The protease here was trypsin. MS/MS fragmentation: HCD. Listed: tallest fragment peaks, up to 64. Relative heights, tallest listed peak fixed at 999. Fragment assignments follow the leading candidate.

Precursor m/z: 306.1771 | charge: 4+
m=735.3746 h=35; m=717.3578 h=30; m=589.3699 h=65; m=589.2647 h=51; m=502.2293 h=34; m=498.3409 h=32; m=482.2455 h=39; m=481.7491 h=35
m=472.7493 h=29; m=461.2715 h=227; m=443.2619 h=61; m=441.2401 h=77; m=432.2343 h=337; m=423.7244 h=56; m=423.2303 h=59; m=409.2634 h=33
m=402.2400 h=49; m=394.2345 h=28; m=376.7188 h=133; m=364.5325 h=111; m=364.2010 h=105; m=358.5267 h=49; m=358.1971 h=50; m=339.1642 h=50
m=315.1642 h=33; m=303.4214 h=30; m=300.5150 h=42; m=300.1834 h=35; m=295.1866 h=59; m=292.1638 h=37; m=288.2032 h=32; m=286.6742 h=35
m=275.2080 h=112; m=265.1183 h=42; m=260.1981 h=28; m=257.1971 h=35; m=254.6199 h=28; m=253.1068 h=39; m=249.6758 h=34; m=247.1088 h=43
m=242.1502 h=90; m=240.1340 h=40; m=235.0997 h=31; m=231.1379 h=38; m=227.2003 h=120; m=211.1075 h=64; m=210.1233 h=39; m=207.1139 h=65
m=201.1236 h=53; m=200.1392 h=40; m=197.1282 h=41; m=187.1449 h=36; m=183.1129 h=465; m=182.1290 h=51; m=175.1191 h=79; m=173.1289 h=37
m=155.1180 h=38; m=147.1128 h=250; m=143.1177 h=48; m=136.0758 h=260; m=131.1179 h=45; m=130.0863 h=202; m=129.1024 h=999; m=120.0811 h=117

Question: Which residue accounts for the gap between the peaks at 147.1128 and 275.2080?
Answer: The spacing of 128.0952 matches lysine (K), whose residue mass is 128.0950.

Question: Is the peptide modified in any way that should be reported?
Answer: No, none.

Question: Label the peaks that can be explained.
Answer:
147.1128 y1
275.2080 y2
461.2715 y4
231.1379 y4²⁺
589.3699 y5
295.1866 y5²⁺
197.1282 y5³⁺
376.7188 y6²⁺
441.2401 y7²⁺
242.1502 b2
129.1024 y1-H2O
130.0863 y1-NH3
257.1971 y2-H2O
443.2619 y4-H2O
286.6742 y5-NH3²⁺
432.2343 y7-H2O²⁺
315.1642 int KGE
136.0758 immonium Y

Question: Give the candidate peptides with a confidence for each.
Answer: IQVEYKGEKK 99%

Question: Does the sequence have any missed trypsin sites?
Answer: 2, located after K6 and K9.

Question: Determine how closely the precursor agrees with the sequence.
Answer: Taking 306.1764 as the calculated m/z, the error equals +2.3 ppm.

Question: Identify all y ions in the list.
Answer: y1, y2, y4, y5, y6 and y7.

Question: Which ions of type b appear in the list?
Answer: b2.